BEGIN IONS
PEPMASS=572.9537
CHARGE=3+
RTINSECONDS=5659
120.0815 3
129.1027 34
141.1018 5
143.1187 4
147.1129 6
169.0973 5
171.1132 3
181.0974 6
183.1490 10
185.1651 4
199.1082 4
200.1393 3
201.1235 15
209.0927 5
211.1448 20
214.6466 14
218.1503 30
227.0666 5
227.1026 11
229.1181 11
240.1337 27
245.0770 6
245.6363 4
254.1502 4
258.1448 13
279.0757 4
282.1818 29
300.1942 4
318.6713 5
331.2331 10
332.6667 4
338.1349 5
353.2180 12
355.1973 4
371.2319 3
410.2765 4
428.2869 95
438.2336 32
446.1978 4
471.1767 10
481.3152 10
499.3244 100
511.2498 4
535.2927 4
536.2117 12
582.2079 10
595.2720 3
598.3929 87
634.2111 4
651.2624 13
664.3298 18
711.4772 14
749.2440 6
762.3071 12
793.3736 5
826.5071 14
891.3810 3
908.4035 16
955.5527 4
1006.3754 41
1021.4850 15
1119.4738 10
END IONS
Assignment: KEPT(ph)PEEDLVAPLAK (prob. 99%)
Formula: C73H122N17O28P
Theoretical neutral mass: 1715.8383 Da
Error: +0.6 ppm
Intensity explained: 88%
Backbone bonds with an ion: 12 of 14
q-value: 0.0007
Protein match: Tr-type G domain-containing protein (erfa-3, O45622)
Location: 79-93
Species: Caenorhabditis elegans
Neutral mass: 1715.839 Da
Residues whose order the peaks leave open: K1-E2, P5-E6
Assignments: {"y1": 147.11, "y2": 218.15, "y3": 331.23, "y4": 428.29, "y4 2+": 214.65, "y5": 499.32, "y6": 598.39, "y7": 711.48, "y8": 826.51, "y9": 955.55, "b2": 258.14, "b3": 355.20, "b4": 536.21, "b6": 762.31, "b8": 1006.38, "y1-H2O": 129.10, "y2-H2O": 200.14, "y2-NH3": 201.12, "y4-H2O": 410.28, "b2-H2O": 240.13, "b3-H2O 2+": 169.10, "b4-H3PO4": 438.23, "b5-H3PO4": 535.29, "b6-H3PO4": 664.33, "b6-H3PO4 2+": 332.67, "b7-H3PO4": 793.37, "b8-H3PO4": 908.40, "b9-H3PO4": 1021.49, "b9-H3PO4 2+": 511.25, "internal-VA-CO": 143.12, "internal-VA": 171.11, "internal-PL-CO": 183.15, "internal-EP-CO": 199.11, "internal-EP-H2O": 209.09, "internal-PL": 211.14, "internal-ED-H2O": 227.07, "internal-EP": 227.10, "internal-DL": 229.12, "internal-ED": 245.08, "internal-PT(ph)": 279.08, "internal-APL": 282.18, "internal-APLA": 353.22, "internal-PT(ph)PEE": 634.21, "internal-PT(ph)PEED": 749.24}

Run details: Taxonomy: Caenorhabditis elegans. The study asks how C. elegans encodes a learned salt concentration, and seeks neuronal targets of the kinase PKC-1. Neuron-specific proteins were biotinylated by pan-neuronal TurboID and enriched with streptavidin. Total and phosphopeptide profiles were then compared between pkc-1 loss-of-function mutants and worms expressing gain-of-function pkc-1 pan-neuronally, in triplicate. Sample conditions: material: whole animals, neuronal proteins labelled by TurboID; genotype: pkc-1(nj3) loss of function; pan-neuronal TurboID; time: young adult; extract: streptavidin-enriched proteins, phosphopeptides. Digested with trypsin. Instrument: Q Exactive HF; fragmentation: HCD.